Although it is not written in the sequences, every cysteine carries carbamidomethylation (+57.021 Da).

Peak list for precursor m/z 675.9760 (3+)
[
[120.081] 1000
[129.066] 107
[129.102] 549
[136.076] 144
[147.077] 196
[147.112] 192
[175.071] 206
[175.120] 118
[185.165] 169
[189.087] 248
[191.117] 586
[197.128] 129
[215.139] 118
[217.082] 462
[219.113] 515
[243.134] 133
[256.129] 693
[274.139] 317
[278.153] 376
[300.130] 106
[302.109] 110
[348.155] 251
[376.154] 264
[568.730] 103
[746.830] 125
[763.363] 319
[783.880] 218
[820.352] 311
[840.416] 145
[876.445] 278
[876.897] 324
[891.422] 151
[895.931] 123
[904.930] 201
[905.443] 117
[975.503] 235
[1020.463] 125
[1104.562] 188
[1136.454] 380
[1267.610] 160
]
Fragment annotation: 147.112: y1, 278.153: y2, 1136.454: y9, 568.730: y9++, 746.830: y12++, 820.352: y13++, 876.897: y14++, 175.071: b2, 274.139: b3, 129.102: y1-H2O, 376.154: y3-NH3, 256.129: b3-H2O, 147.077: a2
Candidates:
1) SSVLM(ox)DIKPWDDETDMK, 90%
Modified residues: oxidation on M5 | Chemical formula: C86H136N20O32S2 | Monoisotopic mass: 2024.9071 Da | Error: -0.5 ppm | Matched intensity: 38% | Bond coverage: 7 of 16 | Neutral mass: 2024.906 Da | Residues the ladder does not order: D6-K8, P9-D15

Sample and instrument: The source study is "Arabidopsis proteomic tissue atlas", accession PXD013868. Biological source: Arabidopsis thaliana. Sample conditions: strain: Columbia-0; genotype: wild type. Enzymatic digestion was performed using trypsin. Recorded with HCD fragmentation (instrument: Q Exactive HF).